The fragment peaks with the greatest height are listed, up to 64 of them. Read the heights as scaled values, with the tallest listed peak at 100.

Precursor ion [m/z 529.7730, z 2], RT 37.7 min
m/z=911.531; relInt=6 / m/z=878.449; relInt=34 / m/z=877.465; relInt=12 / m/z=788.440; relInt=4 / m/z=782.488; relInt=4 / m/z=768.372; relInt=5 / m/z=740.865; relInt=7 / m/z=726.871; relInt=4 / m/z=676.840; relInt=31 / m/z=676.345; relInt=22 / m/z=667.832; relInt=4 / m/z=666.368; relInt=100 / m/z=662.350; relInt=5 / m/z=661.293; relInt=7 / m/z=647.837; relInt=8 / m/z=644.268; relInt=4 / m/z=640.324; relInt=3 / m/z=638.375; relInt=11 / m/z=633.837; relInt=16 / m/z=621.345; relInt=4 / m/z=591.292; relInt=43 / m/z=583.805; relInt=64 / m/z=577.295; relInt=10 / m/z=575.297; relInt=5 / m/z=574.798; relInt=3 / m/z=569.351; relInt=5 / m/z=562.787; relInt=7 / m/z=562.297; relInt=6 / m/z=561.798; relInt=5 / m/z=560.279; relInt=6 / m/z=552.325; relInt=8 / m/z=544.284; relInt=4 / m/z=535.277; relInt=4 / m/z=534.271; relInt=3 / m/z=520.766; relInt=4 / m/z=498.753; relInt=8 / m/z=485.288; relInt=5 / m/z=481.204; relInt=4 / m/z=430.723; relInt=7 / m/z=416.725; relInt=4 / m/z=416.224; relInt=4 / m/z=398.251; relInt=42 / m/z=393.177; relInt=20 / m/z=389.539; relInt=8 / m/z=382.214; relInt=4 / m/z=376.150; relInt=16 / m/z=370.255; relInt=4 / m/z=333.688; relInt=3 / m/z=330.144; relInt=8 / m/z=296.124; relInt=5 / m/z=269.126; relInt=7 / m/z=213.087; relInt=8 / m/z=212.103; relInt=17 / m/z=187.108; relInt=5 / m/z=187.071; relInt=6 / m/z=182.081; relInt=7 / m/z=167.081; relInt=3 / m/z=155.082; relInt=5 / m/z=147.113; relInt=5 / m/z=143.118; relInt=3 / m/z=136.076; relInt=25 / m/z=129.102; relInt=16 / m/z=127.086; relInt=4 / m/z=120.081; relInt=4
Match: RIQPGNPNY
Confidence: secure
Close rivals: none
PTMs: none | Formula: C46H71N15O14 | Error: +0.9 ppm | Share of listed intensity explained: 39% | Cleavages seen: 5 of 8 | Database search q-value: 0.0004 | Organism: Homo sapiens | Measured neutral mass: 1057.531 Da
Assigned peaks:
666.368	b6
398.251	b3
136.076	imm Y
393.177	y3
376.150	y3-NH3
877.465	b8
638.375	a6
552.325	b5
269.126	PGN internal
430.723	b8-NH3^2
661.293	y6
182.081	y1
296.124	y2
644.268	y6-NH3
520.766	parent-H2O^2
370.255	a3
382.214	b7^2
333.688	b6^2

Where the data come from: In terms of species, the sample is from Homo sapiens. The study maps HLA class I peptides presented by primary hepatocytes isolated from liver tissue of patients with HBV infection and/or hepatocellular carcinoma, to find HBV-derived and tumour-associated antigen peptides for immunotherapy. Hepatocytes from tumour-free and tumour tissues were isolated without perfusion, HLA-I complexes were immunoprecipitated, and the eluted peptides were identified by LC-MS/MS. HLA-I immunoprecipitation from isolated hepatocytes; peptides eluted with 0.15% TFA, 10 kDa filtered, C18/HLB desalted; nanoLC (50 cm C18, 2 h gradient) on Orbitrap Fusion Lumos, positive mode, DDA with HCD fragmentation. Sample conditions: extract: HLA-I bound peptides (immunoprecipitation). Enzyme: none (no digestion step). These are HCD spectra acquired on Orbitrap Fusion Lumos.